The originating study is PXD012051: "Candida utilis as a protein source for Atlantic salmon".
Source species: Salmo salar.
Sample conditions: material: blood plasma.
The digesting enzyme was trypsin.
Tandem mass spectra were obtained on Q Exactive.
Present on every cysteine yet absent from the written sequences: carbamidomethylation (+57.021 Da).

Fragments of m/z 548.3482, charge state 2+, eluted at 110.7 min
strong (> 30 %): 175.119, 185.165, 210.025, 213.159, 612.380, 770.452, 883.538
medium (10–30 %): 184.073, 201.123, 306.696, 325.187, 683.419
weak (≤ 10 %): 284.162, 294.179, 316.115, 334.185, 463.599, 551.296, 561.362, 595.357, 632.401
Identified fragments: y1 (175.119); a2 (185.165); int. LS (201.123); b2 (213.159); y5 2+ (306.696); int. PNL (325.187); y5-NH3 (595.357); y5 (612.380); y6 (683.419); y7 (770.452); y8 (883.538)
Sequence: LVLSAPNLLR
P(correct): 0.99
PTMs: none
Molecular formula: C50H90N14O13
Precursor mass error: +0.6 ppm
Share of listed intensity explained: 81%
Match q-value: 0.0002
Cleavage: one end was not made by the enzyme